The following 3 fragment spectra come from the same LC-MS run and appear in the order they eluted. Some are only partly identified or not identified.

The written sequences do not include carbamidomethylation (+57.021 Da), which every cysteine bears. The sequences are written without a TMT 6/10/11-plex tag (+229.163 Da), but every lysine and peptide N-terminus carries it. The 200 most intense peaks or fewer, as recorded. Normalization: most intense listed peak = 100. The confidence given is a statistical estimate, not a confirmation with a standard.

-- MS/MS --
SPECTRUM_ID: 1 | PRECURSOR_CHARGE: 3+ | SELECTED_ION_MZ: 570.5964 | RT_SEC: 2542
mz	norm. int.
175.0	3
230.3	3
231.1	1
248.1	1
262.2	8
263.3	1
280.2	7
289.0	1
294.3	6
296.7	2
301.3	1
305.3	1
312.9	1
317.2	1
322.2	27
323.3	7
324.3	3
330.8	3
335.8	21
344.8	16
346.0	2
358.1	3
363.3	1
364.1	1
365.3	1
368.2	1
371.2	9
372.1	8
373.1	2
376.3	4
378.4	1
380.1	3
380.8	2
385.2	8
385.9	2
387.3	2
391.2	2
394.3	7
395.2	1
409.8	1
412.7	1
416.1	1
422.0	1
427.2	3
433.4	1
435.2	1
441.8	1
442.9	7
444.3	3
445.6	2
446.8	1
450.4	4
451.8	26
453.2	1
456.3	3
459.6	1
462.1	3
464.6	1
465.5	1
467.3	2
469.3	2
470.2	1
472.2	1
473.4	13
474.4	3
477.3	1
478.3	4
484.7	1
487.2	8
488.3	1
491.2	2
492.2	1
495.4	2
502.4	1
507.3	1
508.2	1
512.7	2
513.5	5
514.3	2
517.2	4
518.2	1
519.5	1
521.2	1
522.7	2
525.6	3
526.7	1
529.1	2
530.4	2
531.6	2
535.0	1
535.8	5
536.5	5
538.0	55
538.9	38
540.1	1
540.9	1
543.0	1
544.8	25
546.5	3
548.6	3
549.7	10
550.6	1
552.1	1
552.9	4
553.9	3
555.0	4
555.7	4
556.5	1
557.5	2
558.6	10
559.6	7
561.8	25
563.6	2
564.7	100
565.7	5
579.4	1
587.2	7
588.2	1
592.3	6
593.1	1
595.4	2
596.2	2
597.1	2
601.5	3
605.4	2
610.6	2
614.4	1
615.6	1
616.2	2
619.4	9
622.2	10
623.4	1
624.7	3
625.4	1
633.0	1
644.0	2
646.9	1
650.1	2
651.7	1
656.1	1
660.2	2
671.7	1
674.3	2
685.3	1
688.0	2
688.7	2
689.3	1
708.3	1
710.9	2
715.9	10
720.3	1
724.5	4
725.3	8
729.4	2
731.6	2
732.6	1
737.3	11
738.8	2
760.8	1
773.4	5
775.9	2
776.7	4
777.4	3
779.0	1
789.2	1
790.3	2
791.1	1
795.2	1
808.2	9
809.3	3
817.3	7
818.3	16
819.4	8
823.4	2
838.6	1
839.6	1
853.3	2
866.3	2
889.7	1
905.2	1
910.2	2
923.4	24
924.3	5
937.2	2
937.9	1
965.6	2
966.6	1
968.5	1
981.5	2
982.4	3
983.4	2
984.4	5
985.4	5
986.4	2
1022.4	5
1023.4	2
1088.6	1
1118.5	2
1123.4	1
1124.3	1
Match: YGHTVN[Deamidated]ADCAESR (near certain)
Peak annotations:
  175.0 y1 +R
  262.2 y2 +S
  622.2 y5 +CAE
  737.3 y6 +D
  808.2 y7 +A
  923.4 y8 +N[Deamidated]
  1022.4 y9 +V
  450.4 b2 +YG
  587.2 b3 +H
  344.8 b4++ +T
  451.8 b6++ +VN[Deamidated]
  487.2 b7++ +A
  544.8 b8++ +D
  444.3 y4-H2O
  715.9 b11-H2O++
  564.7 precursor-H2O+++
  588.2 b3 isotope
  809.3 y7 isotope
  924.3 y8 isotope
  1023.4 y9 isotope

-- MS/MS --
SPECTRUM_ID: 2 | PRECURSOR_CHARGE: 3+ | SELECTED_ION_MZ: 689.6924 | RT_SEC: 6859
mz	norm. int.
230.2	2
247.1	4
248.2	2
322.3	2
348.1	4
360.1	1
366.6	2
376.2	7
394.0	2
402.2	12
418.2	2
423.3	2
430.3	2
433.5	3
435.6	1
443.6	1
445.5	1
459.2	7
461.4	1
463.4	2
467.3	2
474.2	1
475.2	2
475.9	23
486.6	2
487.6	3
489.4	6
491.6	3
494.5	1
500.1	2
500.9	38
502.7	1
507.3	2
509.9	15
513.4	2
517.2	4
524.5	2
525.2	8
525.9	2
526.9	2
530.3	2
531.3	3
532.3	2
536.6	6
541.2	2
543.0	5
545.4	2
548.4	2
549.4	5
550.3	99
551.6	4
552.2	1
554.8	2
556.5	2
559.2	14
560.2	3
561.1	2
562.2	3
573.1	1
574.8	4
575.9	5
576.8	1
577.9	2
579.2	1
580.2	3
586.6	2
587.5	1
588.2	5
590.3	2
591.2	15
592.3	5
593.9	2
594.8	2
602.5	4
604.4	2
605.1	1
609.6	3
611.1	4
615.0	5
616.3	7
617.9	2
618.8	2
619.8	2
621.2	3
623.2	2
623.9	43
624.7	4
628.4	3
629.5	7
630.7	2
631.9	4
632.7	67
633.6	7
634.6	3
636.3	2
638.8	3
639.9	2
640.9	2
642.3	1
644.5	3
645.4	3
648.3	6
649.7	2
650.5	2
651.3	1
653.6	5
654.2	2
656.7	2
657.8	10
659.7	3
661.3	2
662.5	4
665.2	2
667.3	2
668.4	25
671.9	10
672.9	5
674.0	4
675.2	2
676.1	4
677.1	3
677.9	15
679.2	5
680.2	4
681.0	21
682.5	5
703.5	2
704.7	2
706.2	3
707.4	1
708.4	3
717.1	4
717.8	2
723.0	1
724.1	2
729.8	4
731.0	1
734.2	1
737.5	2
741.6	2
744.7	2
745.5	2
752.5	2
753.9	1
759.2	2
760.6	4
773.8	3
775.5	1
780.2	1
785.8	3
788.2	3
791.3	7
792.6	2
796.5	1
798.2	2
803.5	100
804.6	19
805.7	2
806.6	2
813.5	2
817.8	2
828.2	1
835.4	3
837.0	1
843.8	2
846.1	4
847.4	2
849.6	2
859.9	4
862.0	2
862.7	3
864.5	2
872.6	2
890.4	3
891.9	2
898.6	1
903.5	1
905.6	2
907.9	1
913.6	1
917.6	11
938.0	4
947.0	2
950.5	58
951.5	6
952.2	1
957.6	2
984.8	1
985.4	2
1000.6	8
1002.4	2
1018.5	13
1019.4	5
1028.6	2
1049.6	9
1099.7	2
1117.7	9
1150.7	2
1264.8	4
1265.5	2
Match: SITASDLTVM[Oxidation]PDPATFR (near certain)
Peak annotations:
  591.2 y5
  803.5 y7 +PD
  950.5 y8 +M[Oxidation]
  475.9 y8++
  1049.6 y9 +V
  525.2 y9++
  1150.7 y10 +T
  430.3 b2 +SI
  602.5 b4 +TA
  917.6 b7 +SDL
  1018.5 b8 +T
  509.9 b8++
  1117.7 b9 +V
  559.2 b9++
  1264.8 b10 +M[Oxidation]
  681.0 y12-H2O++
  500.9 b8-H2O++
  550.3 b9-H2O++
  402.2 a2 or y7++
  632.7 y11++ or b10++
  592.3 y5 isotope
  951.5 y8 isotope
  1019.4 b8 isotope

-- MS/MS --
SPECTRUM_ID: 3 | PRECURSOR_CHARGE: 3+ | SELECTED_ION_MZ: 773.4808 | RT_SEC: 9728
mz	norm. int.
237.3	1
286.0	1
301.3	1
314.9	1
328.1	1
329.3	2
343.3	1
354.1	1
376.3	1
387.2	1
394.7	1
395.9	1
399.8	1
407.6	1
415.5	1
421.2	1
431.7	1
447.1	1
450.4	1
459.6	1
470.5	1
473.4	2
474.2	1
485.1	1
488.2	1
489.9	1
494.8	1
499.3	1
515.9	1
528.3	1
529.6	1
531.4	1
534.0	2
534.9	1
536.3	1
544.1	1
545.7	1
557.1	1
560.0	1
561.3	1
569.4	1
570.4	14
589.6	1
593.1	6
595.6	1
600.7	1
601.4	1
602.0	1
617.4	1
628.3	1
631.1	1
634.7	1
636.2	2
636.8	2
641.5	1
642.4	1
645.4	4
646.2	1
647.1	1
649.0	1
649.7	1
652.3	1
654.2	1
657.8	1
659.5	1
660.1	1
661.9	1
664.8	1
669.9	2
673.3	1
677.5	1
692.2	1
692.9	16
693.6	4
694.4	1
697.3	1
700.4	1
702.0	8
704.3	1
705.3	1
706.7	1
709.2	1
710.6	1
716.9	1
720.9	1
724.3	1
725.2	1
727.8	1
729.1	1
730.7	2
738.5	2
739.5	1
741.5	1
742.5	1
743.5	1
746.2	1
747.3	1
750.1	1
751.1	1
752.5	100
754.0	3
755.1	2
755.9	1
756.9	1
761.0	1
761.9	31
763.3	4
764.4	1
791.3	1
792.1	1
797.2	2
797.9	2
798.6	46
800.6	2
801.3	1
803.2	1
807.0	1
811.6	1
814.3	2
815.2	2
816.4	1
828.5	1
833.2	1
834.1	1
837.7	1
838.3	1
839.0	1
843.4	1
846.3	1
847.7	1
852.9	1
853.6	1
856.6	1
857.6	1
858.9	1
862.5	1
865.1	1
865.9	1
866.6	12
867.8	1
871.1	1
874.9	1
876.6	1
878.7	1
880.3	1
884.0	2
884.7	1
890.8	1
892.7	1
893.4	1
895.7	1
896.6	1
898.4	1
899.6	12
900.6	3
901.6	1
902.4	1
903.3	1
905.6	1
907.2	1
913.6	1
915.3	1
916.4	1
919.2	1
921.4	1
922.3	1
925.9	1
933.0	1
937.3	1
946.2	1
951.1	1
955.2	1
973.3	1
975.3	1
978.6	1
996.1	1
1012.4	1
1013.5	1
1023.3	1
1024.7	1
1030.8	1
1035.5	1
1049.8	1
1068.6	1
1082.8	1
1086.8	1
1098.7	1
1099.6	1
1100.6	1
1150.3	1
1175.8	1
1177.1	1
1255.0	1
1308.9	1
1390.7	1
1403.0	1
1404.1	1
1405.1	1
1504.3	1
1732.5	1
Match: VPPAPLLATLSLTPM[Oxidation]PPK with an M+1 precursor (likely)
Peak annotations:
  570.4 y3 +PPK
  645.4 b11++
  702.0 b12++ +L
  752.5 b13++ +T
  899.6 b7-H2O
  593.1 b10-H2O++
  692.9 b12-H2O++
  900.6 b7-H2O isotope

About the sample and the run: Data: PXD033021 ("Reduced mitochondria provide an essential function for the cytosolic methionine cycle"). Sample from Paratrimastix pyriformis. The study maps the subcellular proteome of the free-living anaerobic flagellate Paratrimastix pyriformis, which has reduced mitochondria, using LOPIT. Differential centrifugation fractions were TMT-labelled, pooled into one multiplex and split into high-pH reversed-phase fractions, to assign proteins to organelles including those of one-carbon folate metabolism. Conditions of this sample: material: cells; tmt channels: differential centrifugation subcellular fractions (LOPIT). Protease for the digest: trypsin. Acquisition details: instrument Orbitrap Fusion, fragmentation CID. Fragments were measured at unit resolution, so match them within 0.5 m/z.